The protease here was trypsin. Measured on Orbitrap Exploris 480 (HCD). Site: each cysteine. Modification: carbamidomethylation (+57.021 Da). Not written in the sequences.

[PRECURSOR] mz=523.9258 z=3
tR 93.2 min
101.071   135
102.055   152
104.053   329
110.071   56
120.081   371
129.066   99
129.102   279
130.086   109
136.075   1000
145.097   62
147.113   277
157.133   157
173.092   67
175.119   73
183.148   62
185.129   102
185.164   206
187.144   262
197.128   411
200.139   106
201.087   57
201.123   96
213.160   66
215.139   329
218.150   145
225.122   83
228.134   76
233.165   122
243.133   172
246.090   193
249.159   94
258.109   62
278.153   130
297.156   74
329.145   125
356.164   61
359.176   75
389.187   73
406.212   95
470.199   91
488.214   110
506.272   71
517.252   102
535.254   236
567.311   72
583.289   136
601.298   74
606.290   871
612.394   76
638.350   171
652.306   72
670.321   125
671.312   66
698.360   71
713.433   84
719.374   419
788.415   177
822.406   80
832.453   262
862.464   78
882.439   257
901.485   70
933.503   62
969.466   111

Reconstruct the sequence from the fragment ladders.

At charge 3+, a precursor m/z of 523.9258 gives a neutral mass of 1568.756 Da.

y-ion ladder, read starting at the C-terminus, from H2O plus a proton (19.018):
y1 147.113: +128.095 = K
y2 278.153: +131.040 = M
y3 406.212: +128.059 = Q
y4 535.254: +129.042 = E
y5 606.290: +71.036 = A
y6 719.374: +113.084 = L/I
y7 882.439: +163.065 = Y
y8 969.466: +87.027 = S
Last y ion to MH+: 600.30 = a gap, not read here

From the N-terminus, the b series, with one proton (1.007) as its origin:
b2 243.133: +242.126 = a gap that may be E + L/I, or K + N (this step gives no order)
b4 488.214: +245.081 = a gap that may be M + N (this step gives no order)
b5 601.298: +113.084 = L/I

Putting the steps together: [242.126 Da][245.081 Da]LSYLAEQMK. This is not a full sequence. I and L are not distinguished.

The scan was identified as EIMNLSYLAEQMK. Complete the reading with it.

- EI: calculated 242.127, observed 242.126
- MN: calculated 245.083, observed 245.081
Peptide mass: 1568.758 Da (calculated).

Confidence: confident, 99%
Matched peaks:
147.11	y1
278.15	y2
406.21	y3
535.25	y4
606.29	y5
719.37	y6
882.44	y7
969.47	y8
243.13	b2
488.21	b4
601.30	b5
129.10	y1-H2O
130.09	y1-NH3
389.19	y3-NH3
225.12	b2-H2O
356.16	b3-H2O
583.29	b5-H2O
670.32	b6-H2O
671.31	b6-NH3
102.06	a1
215.14	a2
157.13	int LA-CO
173.09	int AE-CO
185.13	int LA
200.14	int NL-CO
201.09	int AE
201.12	int LS
228.13	int NL
246.09	int MN
258.11	int EQ
329.15	int AEQ
359.18	int IMN
101.07	Imm-Q
104.05	Imm-M
136.08	Imm-Y